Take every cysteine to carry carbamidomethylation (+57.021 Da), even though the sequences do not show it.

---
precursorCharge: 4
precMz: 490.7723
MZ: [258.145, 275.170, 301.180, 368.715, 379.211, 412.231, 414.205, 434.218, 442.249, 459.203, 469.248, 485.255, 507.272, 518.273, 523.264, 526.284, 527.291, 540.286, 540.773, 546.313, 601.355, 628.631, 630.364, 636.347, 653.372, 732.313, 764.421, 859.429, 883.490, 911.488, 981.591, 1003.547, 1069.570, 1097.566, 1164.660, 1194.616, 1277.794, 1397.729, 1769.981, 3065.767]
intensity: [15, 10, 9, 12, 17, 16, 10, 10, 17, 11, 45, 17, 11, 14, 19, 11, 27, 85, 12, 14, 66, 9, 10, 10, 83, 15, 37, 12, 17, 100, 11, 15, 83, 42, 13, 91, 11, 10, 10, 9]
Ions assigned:
b7: 911.488
b9: 1194.616
y5: 540.286
y6: 653.372
a8: 1069.570
b5: 601.355
y4: 469.248
b8: 1097.566
b6: 764.421
y5-NH3: 523.264
int(LAGH): 379.211
a7: 883.490
y3: 412.231
y2-NH3: 258.145
b8-NH3++: 540.773
y2: 275.170
y6-NH3: 636.347
b5++: 301.180
Rank 1: PIRPHYFWPLLAGHQK (0.99)
Mods: none; Calculated mass: 1959.0632 Da; Matched intensity: 73%; Cleavages seen: 10 of 15; Peptide ends: one end was not made by the enzyme

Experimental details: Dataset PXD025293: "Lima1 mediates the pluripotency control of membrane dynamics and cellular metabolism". The sample material stems from Mus musculus. Recorded for this sample: treatment: proximity-dependent biotinylation of Lima1 interactors; extract: anti-biotin antibody enrichment of biotinylated peptides. The proteins had been digested by trypsin. Instrument = timsTOF Pro. Processing: isotope clusters collapsed and converted to charge 1; other peaks left as measured.